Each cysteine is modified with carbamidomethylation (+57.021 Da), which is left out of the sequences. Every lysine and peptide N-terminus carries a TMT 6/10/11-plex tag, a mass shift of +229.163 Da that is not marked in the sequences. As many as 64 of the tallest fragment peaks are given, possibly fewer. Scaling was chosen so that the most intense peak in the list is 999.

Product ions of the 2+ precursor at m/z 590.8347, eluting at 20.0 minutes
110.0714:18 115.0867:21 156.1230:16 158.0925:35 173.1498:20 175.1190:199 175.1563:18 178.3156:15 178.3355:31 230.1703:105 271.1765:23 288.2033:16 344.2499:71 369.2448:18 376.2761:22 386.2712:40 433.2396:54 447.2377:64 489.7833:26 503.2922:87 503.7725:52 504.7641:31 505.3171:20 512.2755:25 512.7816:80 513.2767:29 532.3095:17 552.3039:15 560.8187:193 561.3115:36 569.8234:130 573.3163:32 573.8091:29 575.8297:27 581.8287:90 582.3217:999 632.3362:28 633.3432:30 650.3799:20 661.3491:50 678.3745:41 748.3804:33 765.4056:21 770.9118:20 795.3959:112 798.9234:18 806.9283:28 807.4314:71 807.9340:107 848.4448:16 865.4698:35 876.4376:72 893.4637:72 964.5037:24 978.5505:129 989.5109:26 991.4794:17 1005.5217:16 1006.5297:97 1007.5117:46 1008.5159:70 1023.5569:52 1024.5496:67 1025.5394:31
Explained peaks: 175.1190 y1 | 288.2033 y2 | 503.2922 y4 | 632.3362 y5 | 795.3959 y6 | 386.2712 b1 | 678.3745 b3 | 765.4056 b4 | 893.4637 b5 | 447.2377 b5++ | 503.7725 b6++ | 158.0925 y1-NH3 | 271.1765 y2-NH3 | 532.3095 b2-NH3 | 661.3491 b3-NH3 | 748.3804 b4-NH3 | 876.4376 b5-NH3 | 989.5109 b6-NH3 | 650.3799 a3 | 865.4698 a5 | 581.8287 p-H2O++ | 582.3217 p-NH3++ | 230.1703 cleaved tag
Peptide: RYESQLR
Estimated confidence: 99%
Chemical formula: C48[13C]4H86N15[15N]O15 | Monoisotopic mass: 1179.6563 Da | Error: -1.2 ppm | Matched intensity: 55% | From protein: Prefoldin subunit 6 (PFDN6, O15212) | Protein positions: 89-95 | Taxon: Homo sapiens | Measured neutral mass: 1179.655 Da

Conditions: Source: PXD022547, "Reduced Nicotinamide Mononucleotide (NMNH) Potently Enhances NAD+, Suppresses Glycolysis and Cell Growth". The sample was sourced from Homo sapiens. Cleavage enzyme: trypsin. Acquired on Orbitrap Fusion Lumos with HCD.